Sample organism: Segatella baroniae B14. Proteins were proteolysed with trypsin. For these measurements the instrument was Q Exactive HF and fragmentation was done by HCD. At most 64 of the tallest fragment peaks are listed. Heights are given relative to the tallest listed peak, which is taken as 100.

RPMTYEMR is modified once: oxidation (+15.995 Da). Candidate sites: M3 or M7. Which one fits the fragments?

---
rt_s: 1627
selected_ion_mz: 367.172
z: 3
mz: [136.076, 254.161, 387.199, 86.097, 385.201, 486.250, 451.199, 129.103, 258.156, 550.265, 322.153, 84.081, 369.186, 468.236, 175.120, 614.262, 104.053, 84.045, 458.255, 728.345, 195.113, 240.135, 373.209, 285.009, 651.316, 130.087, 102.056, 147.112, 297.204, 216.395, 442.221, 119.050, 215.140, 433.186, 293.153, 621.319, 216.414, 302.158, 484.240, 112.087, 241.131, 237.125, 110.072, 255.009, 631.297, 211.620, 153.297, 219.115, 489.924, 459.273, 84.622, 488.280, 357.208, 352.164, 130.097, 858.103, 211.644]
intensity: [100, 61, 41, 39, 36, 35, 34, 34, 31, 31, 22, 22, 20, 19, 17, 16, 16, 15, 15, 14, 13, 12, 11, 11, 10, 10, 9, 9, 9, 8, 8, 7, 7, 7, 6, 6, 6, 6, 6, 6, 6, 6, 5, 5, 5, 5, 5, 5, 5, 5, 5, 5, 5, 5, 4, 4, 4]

The site is M7, and the peptide is written RPMTYEM[+15.9949]R. Localization to M7 is in line with b3 at 385.201, y3 at 451.199 and b4 at 486.250; localization to M3 is not.

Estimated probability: 0.99
Peak assignments:
- 136.076: Imm-Y
- 254.161: b2
- 387.199: y3-CH4SO
- 385.201: b3
- 486.250: b4
- 451.199: y3
- 258.156: y2-CH4SO
- 550.265: y4-CH4SO
- 322.153: y2
- 468.236: b4-H2O
- 175.120: y1
- 614.262: y4
- 104.053: Imm-M
- 84.045: Imm-E-H2O
- 458.255: a4
- 102.056: Imm-E
- 433.186: y3-H2O
- 112.087: Imm-R-NH3
- 631.297: b5-H2O
- 357.208: a3